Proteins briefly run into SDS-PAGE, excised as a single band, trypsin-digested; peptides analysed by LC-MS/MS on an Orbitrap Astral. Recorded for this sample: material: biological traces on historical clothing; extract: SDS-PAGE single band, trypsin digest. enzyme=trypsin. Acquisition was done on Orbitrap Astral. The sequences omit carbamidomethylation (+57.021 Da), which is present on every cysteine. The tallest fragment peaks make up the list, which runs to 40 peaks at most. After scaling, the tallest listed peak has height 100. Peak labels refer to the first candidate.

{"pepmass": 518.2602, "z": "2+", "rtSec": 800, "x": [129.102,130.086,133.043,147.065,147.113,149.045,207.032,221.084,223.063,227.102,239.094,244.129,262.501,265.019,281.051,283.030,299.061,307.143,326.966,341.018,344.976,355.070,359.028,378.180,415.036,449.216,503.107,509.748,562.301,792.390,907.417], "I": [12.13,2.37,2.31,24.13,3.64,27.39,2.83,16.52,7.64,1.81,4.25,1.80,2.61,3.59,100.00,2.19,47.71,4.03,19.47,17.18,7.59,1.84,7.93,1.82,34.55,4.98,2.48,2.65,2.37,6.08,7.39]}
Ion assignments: 147.113 = y1 +K, 307.143 = y2 +C, 378.180 = y3 +A, 449.216 = y4 +A, 562.301 = y5 +L, 792.390 = y7 +TE, 907.417 = y8 +D, 244.129 = b2 +KD, 129.102 = y1-H2O, 130.086 = y1-NH3, 227.102 = b2-NH3, 509.748 = precursor-NH3²⁺, 133.043 = Imm-C(cam)
Best candidate: KDTELAACK
Assignment confidence: good, 90%
Modified residues: only the fixed ones
Elemental formula: C42H74N12O16S
Calculated monoisotopic mass: 1034.5066 Da
Order taken from the database: T3-E4